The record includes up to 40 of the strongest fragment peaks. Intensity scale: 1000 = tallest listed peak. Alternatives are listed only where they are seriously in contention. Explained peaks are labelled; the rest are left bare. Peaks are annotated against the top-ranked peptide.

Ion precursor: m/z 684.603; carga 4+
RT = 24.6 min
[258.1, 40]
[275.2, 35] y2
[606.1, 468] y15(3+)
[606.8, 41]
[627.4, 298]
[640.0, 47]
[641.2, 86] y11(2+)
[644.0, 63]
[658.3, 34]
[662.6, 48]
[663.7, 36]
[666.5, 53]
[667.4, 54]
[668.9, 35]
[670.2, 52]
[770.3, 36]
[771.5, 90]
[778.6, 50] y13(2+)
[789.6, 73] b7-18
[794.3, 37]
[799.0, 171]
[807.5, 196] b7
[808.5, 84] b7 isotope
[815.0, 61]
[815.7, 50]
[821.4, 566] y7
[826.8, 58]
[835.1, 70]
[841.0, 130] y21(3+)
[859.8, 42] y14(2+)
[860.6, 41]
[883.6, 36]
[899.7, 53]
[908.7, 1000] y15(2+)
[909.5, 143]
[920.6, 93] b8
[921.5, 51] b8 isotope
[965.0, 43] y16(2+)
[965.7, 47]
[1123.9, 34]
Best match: SKTETFIIPYFQKETTSESKDQK [90%]
Elemental formula: C122H191N29O42
Explained intensity: 63%
Bonds covered: 8 of 22
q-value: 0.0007
Protein: Putative adhesin like-protein P146 (MHJ_0663, Q4A925)
Protein positions: 568-590
Observed mass: 2734.383 Da

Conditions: Species in the dataset: Mesomycoplasma hyopneumoniae J and Mesomycoplasma hyopneumoniae 7448. The sample: strain: 7448; treatment: control (no stress). Digestion: trypsin. Fragmentation by CID; spectra measured on LTQ Orbitrap Elite. Fragment tolerance: 0.5 m/z.